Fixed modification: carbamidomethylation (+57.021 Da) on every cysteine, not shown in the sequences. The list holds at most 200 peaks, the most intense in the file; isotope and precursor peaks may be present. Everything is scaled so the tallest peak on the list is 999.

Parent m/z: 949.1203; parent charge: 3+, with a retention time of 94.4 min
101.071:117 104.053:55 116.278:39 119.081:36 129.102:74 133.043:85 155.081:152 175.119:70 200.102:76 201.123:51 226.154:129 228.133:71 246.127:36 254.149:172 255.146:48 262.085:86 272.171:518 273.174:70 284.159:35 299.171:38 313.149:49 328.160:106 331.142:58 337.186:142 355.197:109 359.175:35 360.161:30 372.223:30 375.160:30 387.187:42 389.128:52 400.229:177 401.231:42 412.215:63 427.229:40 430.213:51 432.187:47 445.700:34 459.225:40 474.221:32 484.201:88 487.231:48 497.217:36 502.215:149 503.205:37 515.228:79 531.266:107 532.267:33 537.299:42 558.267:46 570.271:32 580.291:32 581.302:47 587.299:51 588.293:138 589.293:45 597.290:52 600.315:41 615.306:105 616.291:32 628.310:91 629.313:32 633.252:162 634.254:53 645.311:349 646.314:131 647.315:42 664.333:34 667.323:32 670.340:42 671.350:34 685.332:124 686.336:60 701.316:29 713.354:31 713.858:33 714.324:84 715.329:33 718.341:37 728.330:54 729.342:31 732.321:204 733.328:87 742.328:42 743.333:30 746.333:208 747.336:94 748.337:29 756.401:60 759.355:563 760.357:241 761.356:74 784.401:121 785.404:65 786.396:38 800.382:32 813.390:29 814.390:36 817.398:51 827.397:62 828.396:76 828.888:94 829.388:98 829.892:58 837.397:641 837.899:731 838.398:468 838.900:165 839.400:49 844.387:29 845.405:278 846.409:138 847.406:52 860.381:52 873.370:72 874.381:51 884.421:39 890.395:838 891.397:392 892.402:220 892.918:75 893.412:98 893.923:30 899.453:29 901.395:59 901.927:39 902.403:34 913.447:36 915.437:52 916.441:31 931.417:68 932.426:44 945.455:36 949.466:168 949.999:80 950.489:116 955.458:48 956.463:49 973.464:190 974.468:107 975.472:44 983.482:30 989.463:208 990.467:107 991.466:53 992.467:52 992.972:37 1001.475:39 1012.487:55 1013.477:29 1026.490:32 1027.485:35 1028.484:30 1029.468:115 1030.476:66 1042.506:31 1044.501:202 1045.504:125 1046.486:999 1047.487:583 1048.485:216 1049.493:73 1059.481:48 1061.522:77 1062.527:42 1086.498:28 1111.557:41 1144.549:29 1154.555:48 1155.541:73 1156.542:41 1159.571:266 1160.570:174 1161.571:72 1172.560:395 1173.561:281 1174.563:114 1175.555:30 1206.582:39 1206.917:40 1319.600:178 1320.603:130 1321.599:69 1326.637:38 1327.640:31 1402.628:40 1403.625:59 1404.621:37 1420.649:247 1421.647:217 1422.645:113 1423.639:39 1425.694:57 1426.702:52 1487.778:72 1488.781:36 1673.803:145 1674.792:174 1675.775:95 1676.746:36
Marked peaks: y1 (175.119); y2 (272.171); y3 (400.229); y4 (531.266); y5 (588.293); y6 (645.311); y7 (759.355); y8 (890.395); y8^2 (445.700); y9 (989.463); y10 (1046.486); y11 (1159.571); y11^2 (580.291); y12 (1319.600); y13 (1420.649); y16 (1673.803); y16^2 (837.397); b2 (201.123); b4 (387.187); b5 (502.215); b7 (746.333); b8 (845.405); b9 (973.464); b10 (1044.501); b11 (1172.560); b13 (1326.637); b14 (1425.694); y2-NH3 (255.146); y7-NH3 (742.328); y8-NH3 (873.370); y10-NH3 (1029.468); y10-NH3^2 (515.228); y13-H2O (1402.628); y13-NH3 (1403.625); y16-H2O^2 (828.396); y16-NH3^2 (828.888); y17-NH3^2 (892.918); b5-H2O (484.201); b6-H2O (597.290); b7-H2O (728.330); b8-H2O (827.397); b9-H2O (955.458); b10-H2O (1026.490); b10-NH3 (1027.485); b11-H2O (1154.555); b11-NH3 (1155.541); a5 (474.221); a7 (718.341); int. PG (155.081); int. QA (200.102); int. VQ (228.133); int. PGV (254.149); int. TC (262.085); int. VQA (299.171); int. QAQ (328.160); int. CLG (331.142); int. PGVT (355.197); int. MVQ (359.175); int. DLM (360.161); int. SGED (389.128); int. VQAQ (427.229); int. MVQA (430.213); int. TCLG (432.187); int. DLMV (459.225); int. PGVTCL (628.310); immonium Q (101.071); immonium M (104.053); immonium C(cam) (133.043); y2+i (273.174); y3+i (401.231); y4+i (532.267); y5+i (589.293); int. PGVTCL+i (629.313); y6+i (646.314); y6+2i (647.315); y7-NH3+i (743.333); b7+i (747.336); b7+2i (748.337); y7+i (760.357); y7+2i (761.356); y16-NH3^2+i (829.388); y16-NH3^2+2i (829.892); y16^2+i (837.899); y16^2+2i (838.398); y16^2+3i (838.900); b8+i (846.409); b8+2i (847.406); y8-NH3+i (874.381); y8+i (891.397); y8+2i (892.402); y17-NH3^2+i (893.412); b9-H2O+i (956.463); b9+i (974.468); b9+2i (975.472); y9+i (990.467); y9+2i (991.466); y9+3i (992.467); b10-NH3+i (1028.484); y10-NH3+i (1030.476); b10+i (1045.504); y10+i (1047.487); y10+2i (1048.485); y10+3i (1049.493); b11-NH3+i (1156.542); y11+i (1160.570); y11+2i (1161.571); b11+i (1173.561); b11+2i (1174.563); y12+i (1320.603); y12+2i (1321.599); b13+i (1327.640); y13-NH3+i (1404.621); y13+i (1421.647); y13+2i (1422.645); y13+3i (1423.639); b14+i (1426.702)
Likeliest peptide: ISGEDLMVQAQPGVTCLGVMNGGMQPR
Probability correct: 99%
Mods: only the fixed ones
Chemical formula: C117H197N35O39S4
Calculated monoisotopic mass: 2844.3391 Da
Error: -0.0 ppm
Share of listed intensity explained: 77%
Backbone bonds with an ion: 22 of 26
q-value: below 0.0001

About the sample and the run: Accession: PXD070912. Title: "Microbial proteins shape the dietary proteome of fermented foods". Digestion was done with trypsin. Data were collected with HCD fragmentation on Orbitrap Exploris 480.